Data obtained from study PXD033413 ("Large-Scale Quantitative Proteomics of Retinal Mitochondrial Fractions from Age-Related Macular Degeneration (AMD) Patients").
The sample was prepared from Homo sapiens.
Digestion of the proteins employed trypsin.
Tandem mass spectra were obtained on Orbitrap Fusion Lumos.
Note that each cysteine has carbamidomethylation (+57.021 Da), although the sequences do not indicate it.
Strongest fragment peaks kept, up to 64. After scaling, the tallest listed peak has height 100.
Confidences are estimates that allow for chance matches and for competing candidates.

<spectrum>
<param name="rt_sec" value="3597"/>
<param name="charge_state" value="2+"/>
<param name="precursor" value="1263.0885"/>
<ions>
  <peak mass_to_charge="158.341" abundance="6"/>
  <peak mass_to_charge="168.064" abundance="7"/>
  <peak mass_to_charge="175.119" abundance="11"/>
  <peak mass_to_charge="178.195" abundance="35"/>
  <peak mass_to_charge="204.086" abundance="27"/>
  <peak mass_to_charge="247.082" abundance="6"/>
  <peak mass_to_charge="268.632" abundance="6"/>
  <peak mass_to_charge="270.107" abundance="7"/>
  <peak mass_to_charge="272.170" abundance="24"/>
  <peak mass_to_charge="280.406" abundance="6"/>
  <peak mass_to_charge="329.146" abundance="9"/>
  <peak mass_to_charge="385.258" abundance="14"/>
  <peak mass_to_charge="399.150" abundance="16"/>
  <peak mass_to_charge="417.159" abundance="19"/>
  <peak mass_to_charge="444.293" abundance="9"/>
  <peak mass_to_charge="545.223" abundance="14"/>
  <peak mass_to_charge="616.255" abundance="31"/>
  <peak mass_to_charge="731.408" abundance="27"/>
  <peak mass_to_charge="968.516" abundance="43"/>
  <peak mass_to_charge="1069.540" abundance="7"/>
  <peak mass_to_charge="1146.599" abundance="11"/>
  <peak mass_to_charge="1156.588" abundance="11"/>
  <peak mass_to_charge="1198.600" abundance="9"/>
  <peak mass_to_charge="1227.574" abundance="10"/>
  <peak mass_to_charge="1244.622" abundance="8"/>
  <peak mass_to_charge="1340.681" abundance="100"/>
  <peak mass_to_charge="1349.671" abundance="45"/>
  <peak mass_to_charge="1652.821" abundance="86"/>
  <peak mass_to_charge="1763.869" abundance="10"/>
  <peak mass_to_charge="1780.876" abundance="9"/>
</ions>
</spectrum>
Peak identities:
  175.12 y1
  272.17 y2
  385.26 y3
  968.52 y9
  1156.59 y11
  1340.68 y13
  1652.82 y16
  1780.88 y17
  417.16 b4
  545.22 b5
  616.26 b6
  1763.87 y17-NH3
  270.11 b3-H2O
  399.15 b4-H2O
  329.15 internal-EQA
Peptide: (ac)-ASSEQAEQPSQPSSTPGSENVLPR
Reliability: strong, 90%
Modified residues: acetylation on the N-terminus
Chemical formula: C103H165N31O43
Error: -2.1 ppm
Share of listed intensity explained: 65%
Cleavages seen: 11 of 23
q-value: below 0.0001
Source protein: Peroxisomal membrane protein PEX14 (PEX14, O75381)
Residues: 2-25